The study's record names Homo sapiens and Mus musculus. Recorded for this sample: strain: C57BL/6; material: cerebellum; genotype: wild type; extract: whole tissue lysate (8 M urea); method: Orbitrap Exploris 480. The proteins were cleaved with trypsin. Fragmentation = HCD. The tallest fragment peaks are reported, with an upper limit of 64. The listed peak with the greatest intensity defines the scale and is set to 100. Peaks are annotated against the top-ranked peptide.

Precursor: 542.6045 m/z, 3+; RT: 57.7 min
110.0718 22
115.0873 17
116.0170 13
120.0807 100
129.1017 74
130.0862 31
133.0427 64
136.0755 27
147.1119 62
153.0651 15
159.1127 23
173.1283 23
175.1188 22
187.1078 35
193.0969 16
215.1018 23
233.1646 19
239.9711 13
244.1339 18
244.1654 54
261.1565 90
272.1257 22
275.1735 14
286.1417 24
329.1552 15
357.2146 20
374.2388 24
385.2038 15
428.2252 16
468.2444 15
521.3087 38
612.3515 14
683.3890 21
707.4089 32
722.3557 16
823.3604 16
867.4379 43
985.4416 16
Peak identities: 120.0807 imm F; 129.1017 y1-H2O; 130.0862 y1-NH3; 133.0427 imm C(cam); 147.1119 y1; 187.1078 a2; 215.1018 b2; 244.1339 a3; 261.1565 y2; 272.1257 b3; 286.1417 DGL internal; 357.2146 y3-NH3; 374.2388 y3; 385.2038 b4; 521.3087 y4; 707.4089 y6; 867.4379 y7
Possible sequences:
#1 VDGLLTC[Carbamidomethyl]C[Carbamidomethyl]SVFINK (prob. 99%)
Formula: C70H116N18O22S2; Calculated monoisotopic mass: 1624.7953 Da; Intensity explained: 64%; Backbone bonds with an ion: 9 of 13; Protein match: N(G),N(G)-dimethylarginine dimethylaminohydrolase 1 (Ddah1, Q9CWS0); Protein positions: 268-281; Residues the ladder does not order: V1-D2, L5-C7, S9-V10